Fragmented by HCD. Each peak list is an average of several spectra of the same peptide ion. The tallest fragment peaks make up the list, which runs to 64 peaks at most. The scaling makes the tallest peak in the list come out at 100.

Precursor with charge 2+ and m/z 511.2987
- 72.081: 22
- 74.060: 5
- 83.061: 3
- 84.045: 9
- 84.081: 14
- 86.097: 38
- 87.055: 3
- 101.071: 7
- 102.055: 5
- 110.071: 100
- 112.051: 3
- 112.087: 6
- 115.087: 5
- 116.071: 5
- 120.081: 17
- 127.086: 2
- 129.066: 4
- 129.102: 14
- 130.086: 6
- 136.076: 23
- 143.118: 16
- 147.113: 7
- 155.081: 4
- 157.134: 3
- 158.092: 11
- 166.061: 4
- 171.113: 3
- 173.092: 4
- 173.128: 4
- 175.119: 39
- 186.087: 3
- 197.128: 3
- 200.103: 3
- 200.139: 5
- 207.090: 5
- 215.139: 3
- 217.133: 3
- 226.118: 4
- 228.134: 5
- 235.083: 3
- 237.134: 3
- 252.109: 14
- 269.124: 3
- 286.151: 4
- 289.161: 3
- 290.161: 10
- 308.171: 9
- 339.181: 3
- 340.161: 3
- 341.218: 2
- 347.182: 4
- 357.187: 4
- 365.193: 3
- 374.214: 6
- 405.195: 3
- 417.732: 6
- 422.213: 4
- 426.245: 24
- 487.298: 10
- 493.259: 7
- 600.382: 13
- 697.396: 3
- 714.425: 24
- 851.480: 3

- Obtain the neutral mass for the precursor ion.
  1020.583 Da, from (m/z − 1.00728) × 2.

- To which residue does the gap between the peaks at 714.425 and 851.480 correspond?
  The step is 137.055; histidine (H) has residue mass 137.059 and matches it.

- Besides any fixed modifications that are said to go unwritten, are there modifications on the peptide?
  No modifications to list.

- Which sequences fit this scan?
  - AVHNLLAQR (prob. 0.99)

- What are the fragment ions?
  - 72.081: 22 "immonium V"
- 74.060: 5 "?"
- 83.061: 3 "?"
- 84.045: 9 "immonium Q-NH3"
- 84.081: 14 "?"
- 86.097: 38 "immonium L/I"
- 87.055: 3 "immonium N"
- 101.071: 7 "immonium Q"
- 102.055: 5 "?"
- 110.071: 100 "immonium H"
- 112.051: 3 "?"
- 112.087: 6 "immonium R-NH3"
- 115.087: 5 "?"
- 116.071: 5 "?"
- 120.081: 17 "?"
- 127.086: 2 "?"
- 129.066: 4 "?"
- 129.102: 14 "?"
- 130.086: 6 "?"
- 136.076: 23 "?"
- 143.118: 16 "a2"
- 147.113: 7 "?"
- 155.081: 4 "?"
- 157.134: 3 "?"
- 158.092: 11 "y1-NH3"
- 166.061: 4 "?"
- 171.113: 3 "b2"
- 173.092: 4 "?"
- 173.128: 4 "?"
- 175.119: 39 "y1"
- 186.087: 3 "?"
- 197.128: 3 "?"
- 200.103: 3 "internal AQ"
- 200.139: 5 "internal NL-CO"
- 207.090: 5 "?"
- 215.139: 3 "?"
- 217.133: 3 "?"
- 226.118: 4 "?"
- 228.134: 5 "internal NL"
- 235.083: 3 "?"
- 237.134: 3 "internal VH"
- 252.109: 14 "internal HN"
- 269.124: 3 "?"
- 286.151: 4 "y2-NH3"
- 289.161: 3 "?"
- 290.161: 10 "b3-H2O"
- 308.171: 9 "b3"
- 339.181: 3 "?"
- 340.161: 3 "?"
- 341.218: 2 "internal NLL"
- 347.182: 4 "?"
- 357.187: 4 "y3-NH3"
- 365.193: 3 "internal HNL"
- 374.214: 6 "y3"
- 405.195: 3 "?"
- 417.732: 6 "y7-NH3^2"
- 422.213: 4 "b4"
- 426.245: 24 "y7^2"
- 487.298: 10 "y4"
- 493.259: 7 "?"
- 600.382: 13 "y5"
- 697.396: 3 "y6-NH3"
- 714.425: 24 "y6"
- 851.480: 3 "y7"

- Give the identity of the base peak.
  m/z 110.071 is assigned as immonium H, that is, the immonium ion of histidine.

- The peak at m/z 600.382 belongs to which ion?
  m/z 600.382 is y5: the last 5 residues (LLAQR), charge 1+.

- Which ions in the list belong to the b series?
  b2, b3 and b4.